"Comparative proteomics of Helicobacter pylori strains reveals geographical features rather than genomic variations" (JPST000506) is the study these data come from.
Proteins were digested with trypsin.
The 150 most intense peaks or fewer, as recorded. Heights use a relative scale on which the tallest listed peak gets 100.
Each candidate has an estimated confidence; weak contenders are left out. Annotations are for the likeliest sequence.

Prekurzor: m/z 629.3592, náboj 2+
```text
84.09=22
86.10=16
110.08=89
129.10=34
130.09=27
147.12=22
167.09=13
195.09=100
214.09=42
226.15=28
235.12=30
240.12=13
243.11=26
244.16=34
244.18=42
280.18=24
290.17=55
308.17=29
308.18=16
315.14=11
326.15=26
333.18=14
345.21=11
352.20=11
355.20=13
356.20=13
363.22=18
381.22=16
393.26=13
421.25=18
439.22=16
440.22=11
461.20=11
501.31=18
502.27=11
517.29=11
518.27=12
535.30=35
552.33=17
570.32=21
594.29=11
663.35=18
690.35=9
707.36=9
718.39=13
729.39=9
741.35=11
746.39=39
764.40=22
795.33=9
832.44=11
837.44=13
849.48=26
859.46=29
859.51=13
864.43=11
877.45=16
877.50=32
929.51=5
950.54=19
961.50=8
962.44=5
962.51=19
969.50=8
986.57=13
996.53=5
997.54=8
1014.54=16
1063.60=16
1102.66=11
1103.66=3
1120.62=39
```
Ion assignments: y1+ +K 147.12, y2+ +P 244.16, y3+ +H 381.22, y7+ 837.44, y8+ +L 950.54, y9+ +I 1063.60, b2+ +HG 195.09, b3+ +I 308.17, b4+ +L 421.25, b5+ +N 535.30, b6+ +Q 663.35, b7+ +T 764.40, b8+ +L 877.50, b9+ +H 1014.54, y2-H2O+ 226.15, y10-H2O+ 1102.66, b3-H2O+ 290.17, b5-H2O+ 517.29, b5-NH3+ 518.27, b7-H2O+ 746.39, b8-H2O+ 859.46, b9-H2O+ 996.53, b9-NH3+ 997.54, a2+ 167.09, a3+ 280.18, a4+ 393.26, internal-TLH 352.20, imm L/I 86.10, y10-H2O+ iso1 1103.66
Call: HGILNQTLHPK (confidence 99%)
Molecular formula: C56H92N18O15 | Theoretical neutral mass: 1256.6990 Da | Matched intensity: 46% | Cleavages seen: 9 of 10 | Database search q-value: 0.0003 | Taxon: Helicobacter pylori | Measured neutral mass: 1256.704 Da | Order taken from the database: H1-G2